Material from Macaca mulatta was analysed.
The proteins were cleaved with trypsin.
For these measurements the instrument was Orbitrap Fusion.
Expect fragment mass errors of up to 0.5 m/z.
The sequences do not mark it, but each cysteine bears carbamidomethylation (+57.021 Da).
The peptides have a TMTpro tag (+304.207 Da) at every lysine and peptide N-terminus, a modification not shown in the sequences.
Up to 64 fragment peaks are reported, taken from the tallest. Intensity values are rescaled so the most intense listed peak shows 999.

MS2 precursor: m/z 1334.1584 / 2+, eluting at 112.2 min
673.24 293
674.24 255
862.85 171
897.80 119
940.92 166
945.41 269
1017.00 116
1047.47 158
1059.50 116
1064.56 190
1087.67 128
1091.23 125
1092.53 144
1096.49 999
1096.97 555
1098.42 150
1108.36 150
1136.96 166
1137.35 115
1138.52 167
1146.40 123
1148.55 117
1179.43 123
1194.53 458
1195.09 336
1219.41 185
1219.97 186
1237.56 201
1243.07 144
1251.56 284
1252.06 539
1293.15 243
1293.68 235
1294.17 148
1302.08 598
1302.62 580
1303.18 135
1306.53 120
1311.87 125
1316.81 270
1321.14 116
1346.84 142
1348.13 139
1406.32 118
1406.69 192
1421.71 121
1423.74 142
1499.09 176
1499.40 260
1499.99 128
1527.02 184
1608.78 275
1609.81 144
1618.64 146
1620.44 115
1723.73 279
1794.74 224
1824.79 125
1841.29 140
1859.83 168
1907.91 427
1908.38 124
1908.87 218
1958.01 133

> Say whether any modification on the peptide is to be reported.
Yes. Modification(s): oxidation on M6.

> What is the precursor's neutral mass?
Subtract 1.00728 from the m/z and multiply the result by 2: 2666.302 Da.

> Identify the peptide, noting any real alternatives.
ENFLHM(+15.99)SVQSDDALLGNPVNF
Probability correct: 99%

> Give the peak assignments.
945.41	b5
1059.50	y10
1064.56	a6
1092.53	b6
1096.49	b17²⁺
1179.43	b7
1194.53	b19²⁺
1252.06	b20²⁺
1406.69	b9
1608.78	b11
1609.81	b11 isotope
1723.73	b12
1794.74	b13
1859.83	y17
1907.91	b14

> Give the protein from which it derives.
Protein-glutamine gamma-glutamyltransferase 4 (TGM4, A0A5F8AHV0), residues 470 to 490; the same sequence is also encoded elsewhere (other genes: 1).

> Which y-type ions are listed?
y10 and y17.

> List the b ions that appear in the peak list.
b5, b6, b7, b9, b11, b12, b13, b14, b17, b19 and b20.

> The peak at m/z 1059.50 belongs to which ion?
Peak at m/z 1059.50, assigned y10: the last 10 residues (DALLGNPVNF), charge 1+.